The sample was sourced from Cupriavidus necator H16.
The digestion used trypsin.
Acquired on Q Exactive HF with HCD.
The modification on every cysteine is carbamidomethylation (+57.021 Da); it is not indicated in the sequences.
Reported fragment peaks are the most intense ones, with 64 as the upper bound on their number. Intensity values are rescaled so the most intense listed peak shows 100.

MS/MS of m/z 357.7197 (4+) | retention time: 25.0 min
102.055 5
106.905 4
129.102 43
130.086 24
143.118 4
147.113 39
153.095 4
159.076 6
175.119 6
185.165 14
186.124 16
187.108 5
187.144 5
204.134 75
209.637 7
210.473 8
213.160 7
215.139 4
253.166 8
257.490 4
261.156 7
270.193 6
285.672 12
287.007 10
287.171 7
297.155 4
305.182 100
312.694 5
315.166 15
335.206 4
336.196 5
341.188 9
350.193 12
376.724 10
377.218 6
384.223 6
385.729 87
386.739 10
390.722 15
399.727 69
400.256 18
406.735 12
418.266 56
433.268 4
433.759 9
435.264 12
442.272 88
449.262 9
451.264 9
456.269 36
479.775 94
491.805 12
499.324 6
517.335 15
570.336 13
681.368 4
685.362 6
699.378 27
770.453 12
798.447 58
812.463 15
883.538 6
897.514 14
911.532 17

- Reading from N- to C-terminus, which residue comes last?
  That is lysine (K).

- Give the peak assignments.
  y1	147.113
y2	204.134
y3	305.182
y3^2	153.095
y4	418.266
y4^2	209.637
y5	517.335
b2	270.193
b5	570.336
b5^2	285.672
b6	699.378
b6^2	350.193
b7	798.447
b7^2	399.727
b8	911.532
b8^2	456.269
y1-H2O	129.102
y1-NH3	130.086
y2-H2O	186.124
y2-NH3	187.108
y3-H2O	287.171
y4-H2O	400.256
y5-H2O	499.324
b2-NH3	253.166
b6-H2O	681.368
b6-H2O^2	341.188
b7-H2O^2	390.722
a7	770.453
a8	883.538
internal TG	159.076
internal VI-CO	185.165
internal LT-CO	187.144
internal VI	213.160
internal LT	215.139
imm(E)	102.055

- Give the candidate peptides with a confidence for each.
  #1 IRKGDEVIVLTGK - very high, 99%